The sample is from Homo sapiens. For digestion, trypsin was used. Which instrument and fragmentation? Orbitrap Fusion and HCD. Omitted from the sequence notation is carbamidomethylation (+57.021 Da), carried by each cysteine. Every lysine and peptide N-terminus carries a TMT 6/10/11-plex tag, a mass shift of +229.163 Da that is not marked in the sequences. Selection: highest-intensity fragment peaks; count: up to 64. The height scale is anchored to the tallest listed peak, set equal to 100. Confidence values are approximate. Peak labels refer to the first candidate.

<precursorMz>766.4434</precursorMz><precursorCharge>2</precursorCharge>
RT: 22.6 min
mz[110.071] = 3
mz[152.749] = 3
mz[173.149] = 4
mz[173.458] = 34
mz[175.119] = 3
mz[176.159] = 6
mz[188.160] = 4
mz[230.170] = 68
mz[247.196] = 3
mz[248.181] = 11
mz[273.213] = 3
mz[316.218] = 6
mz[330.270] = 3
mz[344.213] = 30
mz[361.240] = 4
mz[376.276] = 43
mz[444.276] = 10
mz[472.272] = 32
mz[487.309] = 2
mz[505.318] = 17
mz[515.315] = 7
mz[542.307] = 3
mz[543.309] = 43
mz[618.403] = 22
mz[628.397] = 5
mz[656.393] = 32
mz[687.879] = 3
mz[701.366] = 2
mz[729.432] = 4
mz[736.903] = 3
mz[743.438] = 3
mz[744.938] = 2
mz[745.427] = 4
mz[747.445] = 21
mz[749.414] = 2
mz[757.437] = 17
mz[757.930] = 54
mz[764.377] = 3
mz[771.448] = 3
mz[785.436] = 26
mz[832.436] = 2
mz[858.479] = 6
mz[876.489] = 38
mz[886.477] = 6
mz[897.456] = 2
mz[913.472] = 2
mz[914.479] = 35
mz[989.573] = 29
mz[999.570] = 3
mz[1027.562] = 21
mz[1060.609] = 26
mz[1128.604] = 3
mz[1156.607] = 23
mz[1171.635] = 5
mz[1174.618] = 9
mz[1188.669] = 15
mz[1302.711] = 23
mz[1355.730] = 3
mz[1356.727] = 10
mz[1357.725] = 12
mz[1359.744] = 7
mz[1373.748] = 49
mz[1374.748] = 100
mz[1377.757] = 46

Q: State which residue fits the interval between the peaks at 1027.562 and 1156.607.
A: The gap is 129.045, which matches glutamate (E), residue mass 129.043.

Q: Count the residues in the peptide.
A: Number of residues: 9.

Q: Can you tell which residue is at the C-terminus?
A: Lysine [K].

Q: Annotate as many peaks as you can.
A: [(376.276, "y1"), (505.318, "y2"), (618.403, "y3"), (747.445, "y4"), (876.489, "y5"), (989.573, "y6"), (1060.609, "y7"), (1188.669, "y8"), (344.213, "b1"), (472.272, "b2"), (543.309, "b3"), (656.393, "b4"), (785.436, "b5"), (914.479, "b6"), (1027.562, "b7"), (1156.607, "b8"), (487.309, "y2-H2O"), (729.432, "y4-H2O"), (858.479, "y5-H2O"), (1171.635, "y8-NH3"), (897.456, "b6-NH3"), (316.218, "a1"), (444.276, "a2"), (515.315, "a3"), (628.397, "a4"), (999.570, "a7"), (1128.604, "a8"), (757.437, "precursor-H2O^2"), (757.930, "precursor-NH3^2"), (230.170, "whole tag")]

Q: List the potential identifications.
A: NQAIEELEK
Confidence: 0.99

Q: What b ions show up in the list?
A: b1, b2, b3, b4, b5, b6, b7 and b8.

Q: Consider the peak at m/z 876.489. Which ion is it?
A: The peak at m/z 876.489 is y5: the last 5 residues (EELEK), charge 1+.

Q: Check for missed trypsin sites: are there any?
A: No missed cleavages.

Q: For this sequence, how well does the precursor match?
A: The error is +4.1 ppm relative to the theoretical m/z of 766.4402.